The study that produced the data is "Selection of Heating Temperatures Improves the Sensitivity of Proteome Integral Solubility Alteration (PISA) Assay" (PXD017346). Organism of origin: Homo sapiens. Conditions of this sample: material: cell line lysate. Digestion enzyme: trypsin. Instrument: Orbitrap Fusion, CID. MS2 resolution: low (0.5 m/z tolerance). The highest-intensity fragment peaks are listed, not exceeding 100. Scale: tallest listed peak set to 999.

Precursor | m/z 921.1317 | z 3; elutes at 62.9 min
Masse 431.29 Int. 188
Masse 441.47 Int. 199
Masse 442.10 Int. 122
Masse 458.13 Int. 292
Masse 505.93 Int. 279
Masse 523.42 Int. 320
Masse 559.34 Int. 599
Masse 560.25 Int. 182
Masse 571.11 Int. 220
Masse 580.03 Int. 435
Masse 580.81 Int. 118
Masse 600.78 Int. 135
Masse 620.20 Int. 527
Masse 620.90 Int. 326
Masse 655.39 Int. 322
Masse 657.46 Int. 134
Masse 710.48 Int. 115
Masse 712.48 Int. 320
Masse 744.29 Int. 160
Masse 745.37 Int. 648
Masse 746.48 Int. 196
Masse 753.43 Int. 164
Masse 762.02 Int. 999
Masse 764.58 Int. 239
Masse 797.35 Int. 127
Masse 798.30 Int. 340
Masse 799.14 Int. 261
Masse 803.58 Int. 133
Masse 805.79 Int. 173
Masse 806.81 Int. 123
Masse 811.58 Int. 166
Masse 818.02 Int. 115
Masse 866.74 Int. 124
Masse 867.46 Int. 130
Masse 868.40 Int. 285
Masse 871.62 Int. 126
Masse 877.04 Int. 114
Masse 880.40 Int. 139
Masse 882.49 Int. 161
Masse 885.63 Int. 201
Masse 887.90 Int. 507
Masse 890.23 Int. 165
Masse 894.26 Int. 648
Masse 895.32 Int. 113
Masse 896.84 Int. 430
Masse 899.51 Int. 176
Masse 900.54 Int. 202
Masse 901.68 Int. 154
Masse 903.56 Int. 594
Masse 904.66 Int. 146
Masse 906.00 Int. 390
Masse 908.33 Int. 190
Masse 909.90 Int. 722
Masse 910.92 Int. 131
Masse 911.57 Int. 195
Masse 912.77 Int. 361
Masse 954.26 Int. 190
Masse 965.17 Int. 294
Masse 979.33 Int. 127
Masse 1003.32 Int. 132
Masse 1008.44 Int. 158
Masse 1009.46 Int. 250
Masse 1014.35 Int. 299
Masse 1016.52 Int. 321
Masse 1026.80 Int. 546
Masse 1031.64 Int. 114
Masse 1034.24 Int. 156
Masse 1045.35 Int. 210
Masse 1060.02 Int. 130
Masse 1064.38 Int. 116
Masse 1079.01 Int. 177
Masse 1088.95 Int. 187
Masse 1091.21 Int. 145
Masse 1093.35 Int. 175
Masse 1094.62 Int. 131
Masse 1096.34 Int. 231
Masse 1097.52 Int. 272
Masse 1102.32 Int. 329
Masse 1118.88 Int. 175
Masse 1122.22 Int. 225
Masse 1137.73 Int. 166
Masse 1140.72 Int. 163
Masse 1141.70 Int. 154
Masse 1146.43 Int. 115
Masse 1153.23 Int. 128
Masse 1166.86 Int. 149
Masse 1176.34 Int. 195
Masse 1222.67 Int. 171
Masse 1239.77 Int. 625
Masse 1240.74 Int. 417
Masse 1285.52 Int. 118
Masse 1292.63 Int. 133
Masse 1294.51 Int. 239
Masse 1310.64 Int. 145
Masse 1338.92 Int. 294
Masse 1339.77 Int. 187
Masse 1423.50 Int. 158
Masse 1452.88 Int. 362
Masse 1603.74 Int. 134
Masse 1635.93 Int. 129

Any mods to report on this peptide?
Yes. On the peptide: a TMT 6/10/11-plex tag on the N-terminus and trioxidation on C12.

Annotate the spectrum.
{"431.29": "y3 +QQR", "559.34": "y5 +GA", "745.37": "y7 +GE", "882.49": "y8 +H", "523.42": "y9 2+ +Y", "580.03": "y10 2+ +L", "655.39": "y11 2+ +C[Trioxidation]", "712.48": "y12 2+ +N", "762.02": "y13 2+ +V", "811.58": "y14 2+ +V", "868.40": "y15 2+ +N", "1096.34": "y19 2+", "911.57": "b6", "1140.72": "b8 +DN", "1239.77": "b9 +V", "1338.92": "b10 +V", "1452.88": "b11 +N", "1102.32": "b17 2+", "1294.51": "b21 2+", "657.46": "a4", "1603.74": "y14-H2O or b12", "560.25": "y5 isotope", "746.48": "y7 isotope", "1240.74": "b9 isotope", "1339.77": "b10 isotope"}

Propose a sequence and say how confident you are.
[TMT6plex]-LDINLLDNVVNC[Trioxidation]LYHGEGAQQR
Estimated probability: 90%
Close rivals: none found

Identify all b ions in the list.
b6, b8, b9, b10, b11, b17 and b21.

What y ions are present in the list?
y3, y5, y7, y8, y9, y10, y11, y12, y13, y14, y15 and y19.

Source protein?
Exportin-1 (XPO1, O14980), residues 23 to 44.